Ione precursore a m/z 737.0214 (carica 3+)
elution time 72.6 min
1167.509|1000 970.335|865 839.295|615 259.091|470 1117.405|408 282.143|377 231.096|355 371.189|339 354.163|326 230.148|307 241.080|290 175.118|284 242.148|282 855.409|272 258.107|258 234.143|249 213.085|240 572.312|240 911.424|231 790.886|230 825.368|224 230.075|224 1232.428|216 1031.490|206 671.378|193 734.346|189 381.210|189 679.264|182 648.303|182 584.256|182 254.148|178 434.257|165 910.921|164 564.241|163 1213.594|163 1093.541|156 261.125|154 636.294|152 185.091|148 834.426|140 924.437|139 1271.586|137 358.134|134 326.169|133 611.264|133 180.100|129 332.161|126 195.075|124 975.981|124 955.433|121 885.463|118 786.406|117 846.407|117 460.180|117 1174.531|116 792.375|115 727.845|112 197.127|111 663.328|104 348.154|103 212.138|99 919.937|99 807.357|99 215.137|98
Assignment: EELQELATKPDYENDSLSK
Confidence: 0.99
Elemental formula: C94H149N23O38 | Monoisotopic mass: 2208.0434 Da | Mass error: -0.5 ppm | Bond coverage: 11 of 18 | From protein: RNA helicase (IFIH1, A0A671XWD1)
Assignments: 1167.509 (y_10), 259.091 (b_2), 231.096 (a_2), 371.189 (internal ELQ), 354.163 (b_3-H2O), 241.080 (b_2-H2O), 855.409 (y_15++), 234.143 (y_2), 911.424 (y_16-NH3++ iso1), 790.886 (y_14++), 1031.490 (y_18-H2O++), 734.346 (y_13++), 648.303 (y_11++), 584.256 (y_10++), 434.257 (y_4), 910.921 (y_16-NH3++), 611.264 (b_5-H2O), 975.981 (y_17++), 955.433 (y_8), 846.407 (y_15-H2O++), 792.375 (y_7), 663.328 (y_6)
Likely also present: GANDFMC(cam)DEMER (2+, m/z 737.77): 175.118 (y_1), 358.134 (b_4), 564.241 (y_4), 679.264 (y_5), 839.295 (y_6), 970.335 (y_7), 1117.405 (y_8), 1232.428 (y_9)

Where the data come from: Biological source: Sparus aurata. Conditions of this sample: material: skin mucus; treatment: hypoxia. Enzyme used for proteolysis: trypsin. Acquisition was done on Q Exactive.